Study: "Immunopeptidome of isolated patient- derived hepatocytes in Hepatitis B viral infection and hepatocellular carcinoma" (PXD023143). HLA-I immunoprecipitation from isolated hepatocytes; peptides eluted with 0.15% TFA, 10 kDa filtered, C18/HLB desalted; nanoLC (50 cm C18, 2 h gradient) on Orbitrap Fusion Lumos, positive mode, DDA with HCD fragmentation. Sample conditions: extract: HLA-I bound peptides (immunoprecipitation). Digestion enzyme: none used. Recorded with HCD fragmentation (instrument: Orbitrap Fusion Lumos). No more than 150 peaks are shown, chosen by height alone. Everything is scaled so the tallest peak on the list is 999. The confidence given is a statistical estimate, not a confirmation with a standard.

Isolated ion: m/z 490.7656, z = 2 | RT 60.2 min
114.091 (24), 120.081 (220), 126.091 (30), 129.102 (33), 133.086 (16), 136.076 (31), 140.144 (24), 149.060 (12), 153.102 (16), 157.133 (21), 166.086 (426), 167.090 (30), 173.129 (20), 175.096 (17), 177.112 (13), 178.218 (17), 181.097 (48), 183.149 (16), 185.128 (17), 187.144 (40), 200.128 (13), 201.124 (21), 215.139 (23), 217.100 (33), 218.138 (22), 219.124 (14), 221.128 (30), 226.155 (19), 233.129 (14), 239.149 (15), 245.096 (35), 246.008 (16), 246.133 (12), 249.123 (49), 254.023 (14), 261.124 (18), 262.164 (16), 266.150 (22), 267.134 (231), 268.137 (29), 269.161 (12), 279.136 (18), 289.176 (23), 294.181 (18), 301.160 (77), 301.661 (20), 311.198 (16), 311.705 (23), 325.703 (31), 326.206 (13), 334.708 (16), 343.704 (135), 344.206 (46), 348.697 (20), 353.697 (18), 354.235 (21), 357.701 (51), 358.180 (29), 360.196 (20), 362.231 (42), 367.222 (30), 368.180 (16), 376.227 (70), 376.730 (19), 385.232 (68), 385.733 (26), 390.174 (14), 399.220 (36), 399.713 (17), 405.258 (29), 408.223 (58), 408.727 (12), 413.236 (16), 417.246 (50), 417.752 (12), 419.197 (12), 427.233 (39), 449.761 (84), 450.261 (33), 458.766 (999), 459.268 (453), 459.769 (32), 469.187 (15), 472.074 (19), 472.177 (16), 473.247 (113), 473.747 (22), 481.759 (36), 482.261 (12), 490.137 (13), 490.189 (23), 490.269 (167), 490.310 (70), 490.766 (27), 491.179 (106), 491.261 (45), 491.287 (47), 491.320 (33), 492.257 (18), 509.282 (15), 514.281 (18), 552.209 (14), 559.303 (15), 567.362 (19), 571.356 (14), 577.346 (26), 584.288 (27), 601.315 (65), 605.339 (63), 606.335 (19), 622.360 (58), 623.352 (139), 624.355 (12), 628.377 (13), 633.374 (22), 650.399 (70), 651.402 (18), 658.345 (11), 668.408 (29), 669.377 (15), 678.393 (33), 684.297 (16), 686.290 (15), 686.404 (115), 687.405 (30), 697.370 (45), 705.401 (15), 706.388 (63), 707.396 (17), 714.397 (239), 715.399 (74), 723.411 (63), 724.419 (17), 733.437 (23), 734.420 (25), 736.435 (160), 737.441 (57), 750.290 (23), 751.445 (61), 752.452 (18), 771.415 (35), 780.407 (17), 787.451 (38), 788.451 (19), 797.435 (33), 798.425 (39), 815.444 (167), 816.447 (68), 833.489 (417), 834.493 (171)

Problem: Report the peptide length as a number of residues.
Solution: Peptide length = 8 residues.

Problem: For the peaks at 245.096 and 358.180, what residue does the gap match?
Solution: The separation is 113.084, consistent with leucine or isoleucine (L/I) at residue mass 113.084.

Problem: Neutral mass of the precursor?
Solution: The m/z less the proton mass (1.00728), all multiplied by 2, is 979.517 Da.

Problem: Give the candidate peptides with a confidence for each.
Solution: M(+15.99)PIRSLTF (confidence 0.99)

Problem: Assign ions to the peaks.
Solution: 120.081 F immonium, 166.086 y1, 167.090 y1 isotope, 173.129 SL-CO internal, 181.097 b2-CH4SO, 187.144 LT-CO internal, 201.124 SL internal, 215.139 LT internal, 217.100 a2, 245.096 b2, 249.123 y2-H2O, 267.134 y2, 268.137 y2 isotope, 294.181 b3-CH4SO, 301.160 b5++, 301.661 b5++ isotope, 348.697 b6-H2O++, 357.701 b6++, 358.180 b3, 399.220 b7-H2O++, 399.713 b7-NH3++, 408.223 b7++, 408.727 b7++ isotope, 417.246 y7++, 458.766 precursor-CH4SO++, 459.268 precursor-CH4SO++ isotope, 459.769 precursor-CH4SO++ 2nd isotope, 481.759 precursor-H2O++, 482.261 precursor-H2O++ isotope, 490.766 precursor++, 514.281 b4, 567.362 PIRSL internal, 584.288 b5-NH3, 601.315 b5, 605.339 y5-H2O, 623.352 y5, 624.355 y5 isotope, 650.399 b6-CH4SO, 651.402 b6-CH4SO isotope, 668.408 PIRSLT internal, 686.404 a6, 687.405 a6 isotope, 697.370 b6-NH3, 714.397 b6, 715.399 b6 isotope, 736.435 y6, 737.441 y6 isotope, 751.445 b7-CH4SO, 752.452 b7-CH4SO isotope, 787.451 a7, 788.451 a7 isotope, 797.435 b7-H2O, 798.425 b7-NH3, 815.444 b7, 816.447 b7 isotope, 833.489 y7, 834.493 y7 isotope

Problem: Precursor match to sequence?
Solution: We calculate m/z 490.7653, so the error is +0.6 ppm.

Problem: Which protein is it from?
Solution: Superkiller complex protein 8 (SKIC8, Q9GZS3), residues 191 to 198.

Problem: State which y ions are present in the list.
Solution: y1, y2, y5, y6 and y7.

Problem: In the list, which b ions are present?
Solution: b2, b3, b4, b5, b6 and b7.